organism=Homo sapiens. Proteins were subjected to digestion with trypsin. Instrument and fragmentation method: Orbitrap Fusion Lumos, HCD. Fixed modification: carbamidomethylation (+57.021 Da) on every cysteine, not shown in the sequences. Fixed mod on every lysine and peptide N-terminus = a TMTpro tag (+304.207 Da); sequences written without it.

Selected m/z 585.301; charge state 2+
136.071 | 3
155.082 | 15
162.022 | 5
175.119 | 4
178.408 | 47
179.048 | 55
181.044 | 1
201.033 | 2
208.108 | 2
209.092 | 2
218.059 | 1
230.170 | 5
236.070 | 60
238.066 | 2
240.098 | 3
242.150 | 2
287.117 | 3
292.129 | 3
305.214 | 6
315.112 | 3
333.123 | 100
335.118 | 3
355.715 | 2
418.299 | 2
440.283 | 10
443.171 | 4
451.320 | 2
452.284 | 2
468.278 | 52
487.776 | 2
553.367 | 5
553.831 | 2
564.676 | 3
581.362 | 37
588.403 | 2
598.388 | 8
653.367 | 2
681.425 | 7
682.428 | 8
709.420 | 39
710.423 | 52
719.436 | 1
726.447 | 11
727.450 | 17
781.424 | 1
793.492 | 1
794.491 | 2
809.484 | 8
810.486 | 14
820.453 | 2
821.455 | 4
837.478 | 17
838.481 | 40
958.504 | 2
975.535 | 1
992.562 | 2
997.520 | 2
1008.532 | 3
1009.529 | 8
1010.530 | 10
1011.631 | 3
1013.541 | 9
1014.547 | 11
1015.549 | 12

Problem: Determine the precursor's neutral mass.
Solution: The value is 1168.587 Da, the product of (m/z − 1.00728) and 2.

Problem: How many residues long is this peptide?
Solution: A total of 7 residues.

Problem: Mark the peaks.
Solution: 179.048 y1 +C, 236.070 y2 +G, 333.123 y3 +P, 468.278 b1 +Y, 581.362 b2 +L, 709.420 b3 +Q, 837.478 b4 +Q, 218.059 y2-H2O, 315.112 y3-H2O, 443.171 y4-H2O, 820.453 b4-NH3, 440.283 a1, 553.367 a2, 681.425 a3, 809.484 a4, 155.082 internal-PG, 242.150 internal-LQ, 305.214 cleaved tag

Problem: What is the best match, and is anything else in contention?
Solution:
1) YLQQPGC (prob. 0.99)

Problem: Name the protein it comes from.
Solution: Glycerol-3-phosphate phosphatase (PGP, A6NDG6), residues 187 to 193.

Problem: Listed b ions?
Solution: b1, b2, b3 and b4.

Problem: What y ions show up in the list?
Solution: y1, y2 and y3.